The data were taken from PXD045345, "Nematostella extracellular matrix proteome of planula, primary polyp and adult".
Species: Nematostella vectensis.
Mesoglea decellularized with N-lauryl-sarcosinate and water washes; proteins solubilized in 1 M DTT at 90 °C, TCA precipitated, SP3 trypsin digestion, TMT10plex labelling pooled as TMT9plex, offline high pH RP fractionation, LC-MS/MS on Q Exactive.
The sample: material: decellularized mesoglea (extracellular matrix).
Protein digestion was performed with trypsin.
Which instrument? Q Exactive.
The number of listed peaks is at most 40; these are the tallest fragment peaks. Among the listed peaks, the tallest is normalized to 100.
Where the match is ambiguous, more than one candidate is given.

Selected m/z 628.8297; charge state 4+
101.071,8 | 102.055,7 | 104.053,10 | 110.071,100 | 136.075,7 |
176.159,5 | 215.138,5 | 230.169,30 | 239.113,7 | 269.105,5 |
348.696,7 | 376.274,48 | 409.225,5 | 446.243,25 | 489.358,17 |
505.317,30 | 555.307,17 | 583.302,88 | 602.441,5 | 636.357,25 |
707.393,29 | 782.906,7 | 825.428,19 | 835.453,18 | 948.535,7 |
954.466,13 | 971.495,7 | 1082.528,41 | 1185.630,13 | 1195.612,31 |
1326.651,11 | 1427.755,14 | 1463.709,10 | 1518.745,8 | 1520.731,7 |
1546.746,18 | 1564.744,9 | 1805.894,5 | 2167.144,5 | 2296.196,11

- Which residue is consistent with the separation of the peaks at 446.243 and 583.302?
  That is a gap of 137.059, so it matches histidine (H) (residue mass 137.059).

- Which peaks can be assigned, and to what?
  y1 (376.274), y2 (505.317), y3 (636.357), y4 (707.393), y5 (835.453), y6 (948.535), b2 (446.243), b3 (583.302), b4^2+ (348.696), b5 (825.428), b6 (954.466), b7 (1082.528), b8 (1195.612), b9 (1326.651), b10 (1463.709), b11 (1564.744), b13 (1805.894), y5-H2O^2+ (409.225), b11-H2O (1546.746), a3 (555.307), internal TI (215.138), internal HT (239.113), internal MH (269.105), Q immonium (101.071), E immonium (102.055), M immonium (104.053), H immonium (110.071), intact tag (230.169)

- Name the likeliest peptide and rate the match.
  #1 [TMT6plex]-SEHIEEQLMHTIQAMEK[TMT6plex] (0.99)

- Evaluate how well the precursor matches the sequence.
  Error in ppm: +1.2 (calculated m/z 628.8290).

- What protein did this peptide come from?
  Nuclear receptor coactivator 4 N-terminal domain-containing protein (NEMVEDRAFT_v1g239926, A7RQ97), residues 107 to 123.